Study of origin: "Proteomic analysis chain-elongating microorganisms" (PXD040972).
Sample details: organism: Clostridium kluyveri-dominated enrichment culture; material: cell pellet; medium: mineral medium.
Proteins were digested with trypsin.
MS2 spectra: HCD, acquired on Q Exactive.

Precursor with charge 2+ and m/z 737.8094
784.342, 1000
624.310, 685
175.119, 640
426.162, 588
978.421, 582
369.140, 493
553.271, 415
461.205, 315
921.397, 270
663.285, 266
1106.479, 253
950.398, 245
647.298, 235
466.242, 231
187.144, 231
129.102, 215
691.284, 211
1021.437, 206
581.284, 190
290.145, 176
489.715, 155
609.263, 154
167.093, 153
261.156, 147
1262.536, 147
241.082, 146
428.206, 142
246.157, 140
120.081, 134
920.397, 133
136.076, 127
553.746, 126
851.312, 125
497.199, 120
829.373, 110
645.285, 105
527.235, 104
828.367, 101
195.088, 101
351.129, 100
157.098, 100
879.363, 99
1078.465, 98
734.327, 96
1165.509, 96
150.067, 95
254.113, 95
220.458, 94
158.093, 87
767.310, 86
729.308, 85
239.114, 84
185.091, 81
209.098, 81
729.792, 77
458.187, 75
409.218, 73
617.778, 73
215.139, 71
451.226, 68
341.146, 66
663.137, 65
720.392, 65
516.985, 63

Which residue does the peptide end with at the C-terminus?
Arginine, R.

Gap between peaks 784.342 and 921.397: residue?
The residue mass of histidine (H) is 137.059, which matches the gap of 137.055.

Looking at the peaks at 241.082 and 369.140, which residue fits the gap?
Spacing 128.058 -> glutamine (Q), residue mass 128.059.

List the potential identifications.
(pyro)-QEQGAGHC(cam)ASGYAR
Confidence: 99%

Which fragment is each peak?
784.34 is y7, 624.31 is y6, 175.12 is y1, 426.16 is b4, 978.42 is y9, 369.14 is b3, 553.27 is y5, 461.21 is y8++, 921.40 is y8, 663.29 is a7, 1106.48 is y11, 466.24 is y4, 691.28 is b7, 489.72 is y9++, 609.26 is y12-NH3++, 167.09 is GH-CO internal, 241.08 is b2, 246.16 is y2, 136.08 is imm(Y), 553.75 is y11++, 851.31 is b8, 497.20 is b5, 195.09 is GH internal, 351.13 is b3-H2O, 158.09 is y1-NH3, 767.31 is y7-NH3, 729.31 is precursor-NH3++, 409.22 is y3, 617.78 is y12++, 341.15 is a3

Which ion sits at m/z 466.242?
Ion: y4. m/z: 466.242. Corresponds to the last 4 residues (GYAR), charge 1+.